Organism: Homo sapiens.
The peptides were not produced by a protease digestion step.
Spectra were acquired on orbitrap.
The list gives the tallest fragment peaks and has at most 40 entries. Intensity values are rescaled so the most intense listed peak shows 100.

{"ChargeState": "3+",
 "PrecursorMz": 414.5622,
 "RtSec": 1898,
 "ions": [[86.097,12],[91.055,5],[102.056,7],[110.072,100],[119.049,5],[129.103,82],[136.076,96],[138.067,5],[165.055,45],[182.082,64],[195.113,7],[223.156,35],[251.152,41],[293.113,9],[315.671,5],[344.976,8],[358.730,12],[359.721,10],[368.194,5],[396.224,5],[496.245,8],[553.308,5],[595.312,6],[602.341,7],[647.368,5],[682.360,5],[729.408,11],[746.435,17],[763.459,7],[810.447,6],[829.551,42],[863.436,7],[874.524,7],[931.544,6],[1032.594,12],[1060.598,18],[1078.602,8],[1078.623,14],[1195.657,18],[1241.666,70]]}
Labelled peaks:
ion	m/z
y1 +Y	182.082
y4 +KGE	496.245
y5 +V	595.312
y8 +GPN	863.436
b2 +HL	251.152
b6	647.368
b7 +V	746.435
b8 +K	874.524
b9 +G	931.544
b10 +E	1060.598
y2-H2O	293.113
b6-NH3²⁺	315.671
b7-NH3	729.408
a2	223.156
a10	1032.594
prec	1241.666
int. GPNV	368.194
L/I immonium	86.097
E immonium	102.056
H immonium	110.072
Y immonium	136.076
Assignment: HLKGPNVKGEY (0.99)
Elemental formula: C56H88N16O16 | Error: +6.7 ppm | Matched intensity: 65% | Cleavages seen: 7 of 10 | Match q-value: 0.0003 | Protein match: Neuroblast differentiation-associated protein AHNAK (AHNAK, Q09666) | Organism: Homo sapiens | Measured neutral mass: 1240.665 Da | Residues the ladder does not order: H1-L2, G4-N6